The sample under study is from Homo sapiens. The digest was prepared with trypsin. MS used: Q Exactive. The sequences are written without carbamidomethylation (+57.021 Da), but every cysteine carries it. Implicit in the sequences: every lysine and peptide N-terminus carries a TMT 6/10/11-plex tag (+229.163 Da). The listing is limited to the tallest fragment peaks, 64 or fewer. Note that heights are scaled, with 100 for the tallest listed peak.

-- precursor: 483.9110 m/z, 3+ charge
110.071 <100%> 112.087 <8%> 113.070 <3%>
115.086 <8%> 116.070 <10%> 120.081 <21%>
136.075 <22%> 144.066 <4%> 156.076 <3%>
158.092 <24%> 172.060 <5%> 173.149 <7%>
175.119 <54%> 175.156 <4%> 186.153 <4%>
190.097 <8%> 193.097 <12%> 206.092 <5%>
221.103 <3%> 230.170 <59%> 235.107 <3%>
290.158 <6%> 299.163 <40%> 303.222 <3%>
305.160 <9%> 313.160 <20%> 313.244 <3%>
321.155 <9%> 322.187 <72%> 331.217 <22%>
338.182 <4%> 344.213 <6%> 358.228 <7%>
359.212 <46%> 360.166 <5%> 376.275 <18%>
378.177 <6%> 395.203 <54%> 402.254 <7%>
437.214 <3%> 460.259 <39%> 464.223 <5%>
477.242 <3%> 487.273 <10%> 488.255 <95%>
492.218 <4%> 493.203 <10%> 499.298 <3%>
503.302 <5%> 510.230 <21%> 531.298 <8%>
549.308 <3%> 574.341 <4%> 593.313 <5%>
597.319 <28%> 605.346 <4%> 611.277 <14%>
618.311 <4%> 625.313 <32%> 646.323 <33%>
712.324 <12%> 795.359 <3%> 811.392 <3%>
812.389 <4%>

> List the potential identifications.
1) EEHLTTN[+0.9840]GYR, confident, 99%

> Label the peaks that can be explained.
175.119 y1, 338.182 y2, 395.203 y3, 510.230 y4, 611.277 y5, 712.324 y6, 359.212 b1, 488.255 b2, 625.313 b3, 313.160 b3^2, 158.092 y1-NH3, 321.155 y2-NH3, 378.177 y3-NH3, 492.218 y4-H2O, 493.203 y4-NH3, 331.217 a1, 460.259 a2, 597.319 a3, 110.071 imm H, 112.087 imm R-NH3, 136.075 imm Y, 230.170 tag ion

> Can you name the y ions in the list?
y1, y2, y3, y4, y5 and y6.

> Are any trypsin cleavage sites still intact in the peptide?
No missed sites.

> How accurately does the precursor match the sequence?
The error is +0.9 ppm, given a calculated m/z of 483.9106.